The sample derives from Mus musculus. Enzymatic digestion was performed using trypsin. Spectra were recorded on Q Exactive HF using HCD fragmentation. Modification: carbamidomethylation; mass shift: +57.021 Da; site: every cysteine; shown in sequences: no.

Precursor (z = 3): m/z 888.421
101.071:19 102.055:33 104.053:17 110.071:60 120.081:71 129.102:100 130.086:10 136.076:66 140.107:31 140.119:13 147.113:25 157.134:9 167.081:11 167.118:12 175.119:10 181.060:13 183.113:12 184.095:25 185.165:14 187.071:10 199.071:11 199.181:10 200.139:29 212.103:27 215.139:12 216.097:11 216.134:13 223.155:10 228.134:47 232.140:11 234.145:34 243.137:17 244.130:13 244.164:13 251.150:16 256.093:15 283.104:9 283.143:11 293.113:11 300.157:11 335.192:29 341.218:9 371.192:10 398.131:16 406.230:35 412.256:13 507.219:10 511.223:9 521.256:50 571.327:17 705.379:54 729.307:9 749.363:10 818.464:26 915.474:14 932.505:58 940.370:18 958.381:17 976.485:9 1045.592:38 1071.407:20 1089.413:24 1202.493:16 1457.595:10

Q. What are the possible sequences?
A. {"EGNDLYHEMIESGVINLK[Succinyl]DATSK": "99%"}

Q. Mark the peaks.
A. y1 at 147.113; y2 at 234.145; y3 at 335.192; y4 at 406.230; y5 at 521.256; y6 at 749.363; y8 at 976.485; b2 at 187.071; b8 at 958.381; b9 at 1089.413; b10 at 1202.493; y1-H2O at 129.102; y1-NH3 at 130.086; y2-H2O at 216.134; b3-H2O at 283.104; b4-H2O at 398.131; b5-H2O at 511.223; b8-H2O at 940.370; b9-H2O at 1071.407; b13-H2O at 1457.595; b13-H2O++ at 729.307; a1 at 102.055; int(SGV) at 244.130; int(INL) at 341.218; imm M at 104.053; imm H at 110.071; imm Y at 136.076

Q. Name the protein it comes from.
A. ATP synthase F(1) complex catalytic subunit beta, mitochondrial (Atp5f1b, P56480), residues 242 to 264.